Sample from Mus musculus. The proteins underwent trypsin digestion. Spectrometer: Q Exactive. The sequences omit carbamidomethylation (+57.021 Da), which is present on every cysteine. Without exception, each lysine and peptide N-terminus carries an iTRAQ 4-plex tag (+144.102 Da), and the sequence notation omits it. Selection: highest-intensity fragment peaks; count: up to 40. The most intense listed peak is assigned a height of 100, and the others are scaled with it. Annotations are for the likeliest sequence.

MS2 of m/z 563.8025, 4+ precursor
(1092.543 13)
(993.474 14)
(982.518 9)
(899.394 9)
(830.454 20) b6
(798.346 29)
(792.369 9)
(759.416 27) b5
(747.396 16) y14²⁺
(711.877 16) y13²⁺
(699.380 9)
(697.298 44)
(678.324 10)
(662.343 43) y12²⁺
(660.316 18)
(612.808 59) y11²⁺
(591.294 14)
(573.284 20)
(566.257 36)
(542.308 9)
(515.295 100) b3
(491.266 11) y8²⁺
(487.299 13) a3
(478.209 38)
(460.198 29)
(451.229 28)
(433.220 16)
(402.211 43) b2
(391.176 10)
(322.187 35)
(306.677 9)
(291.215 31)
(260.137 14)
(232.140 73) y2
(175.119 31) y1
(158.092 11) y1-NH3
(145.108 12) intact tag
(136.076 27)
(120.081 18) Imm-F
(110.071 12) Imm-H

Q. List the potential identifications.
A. EQIPFAVVGADREHIVN(+0.98)GR (prob. 98%)

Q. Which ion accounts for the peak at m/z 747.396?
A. That peak, m/z 747.396, is y14²⁺: the last 14 residues (AVVGADREHIVNGR), charge 2+.